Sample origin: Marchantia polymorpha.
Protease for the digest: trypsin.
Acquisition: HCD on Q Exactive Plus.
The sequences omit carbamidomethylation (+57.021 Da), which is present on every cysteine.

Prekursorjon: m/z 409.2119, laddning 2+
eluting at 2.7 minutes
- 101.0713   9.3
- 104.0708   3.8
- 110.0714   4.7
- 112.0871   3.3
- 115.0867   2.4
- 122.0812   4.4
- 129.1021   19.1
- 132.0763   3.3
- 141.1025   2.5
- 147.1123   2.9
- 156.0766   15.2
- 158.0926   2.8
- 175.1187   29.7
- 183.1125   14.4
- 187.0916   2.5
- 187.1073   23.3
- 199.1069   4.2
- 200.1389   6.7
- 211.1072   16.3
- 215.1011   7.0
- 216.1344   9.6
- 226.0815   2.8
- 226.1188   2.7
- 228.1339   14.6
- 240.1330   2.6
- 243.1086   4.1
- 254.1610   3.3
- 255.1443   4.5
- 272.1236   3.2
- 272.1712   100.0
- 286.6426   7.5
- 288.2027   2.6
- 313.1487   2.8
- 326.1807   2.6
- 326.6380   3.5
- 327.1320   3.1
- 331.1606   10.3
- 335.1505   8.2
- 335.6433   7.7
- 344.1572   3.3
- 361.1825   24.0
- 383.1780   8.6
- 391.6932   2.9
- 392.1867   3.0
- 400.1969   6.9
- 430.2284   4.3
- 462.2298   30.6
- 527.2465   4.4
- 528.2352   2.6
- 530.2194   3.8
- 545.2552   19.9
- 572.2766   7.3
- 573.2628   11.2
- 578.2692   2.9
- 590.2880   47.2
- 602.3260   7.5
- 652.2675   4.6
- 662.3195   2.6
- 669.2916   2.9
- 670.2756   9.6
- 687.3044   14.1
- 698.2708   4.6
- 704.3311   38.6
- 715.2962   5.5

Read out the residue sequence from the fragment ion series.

Precursor record: m/z 409.2119 | charge 2+ | neutral mass 816.409 Da.

From the C-terminus, the y series, with water plus one proton (19.018) as its origin:
y1 175.1187: +156.1009 = R
y(n) 361.1825: +186.0638 = a mass that would fit W, or A + D, or E + G
y(n) 462.2298: +101.0473 = T
y(n) 590.2880: +128.0582 = Q
y(n) 704.3311: +114.0431 = N
Between the last y ion and the whole peptide (MH+): 113.09 = L/I

Together the steps give LNQT<186.0638>R, with each open stretch written as its mass. L stands for leucine or isoleucine, which have the same mass.

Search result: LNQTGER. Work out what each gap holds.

GE accounts for the 186.0638 gap (calc. 186.064).
Peptide mass: 816.409 Da (calculated).

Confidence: 0.99
Peak annotations: y5 (590.2880) | y6 (704.3311) | y4 (462.2298) | y1 (175.1187) | y3 (361.1825) | b2-NH3 (211.1072) | b2 (228.1339) | y6-NH3 (687.3044) | y5-NH3 (573.2628) | Q immonium (101.0713) | y5-H2O 2+ (286.6426) | y5-H2O (572.2766) | a2 (200.1389) | R-NH3 immonium (112.0871) | y3-NH3 (344.1572) | y1-NH3 (158.0926)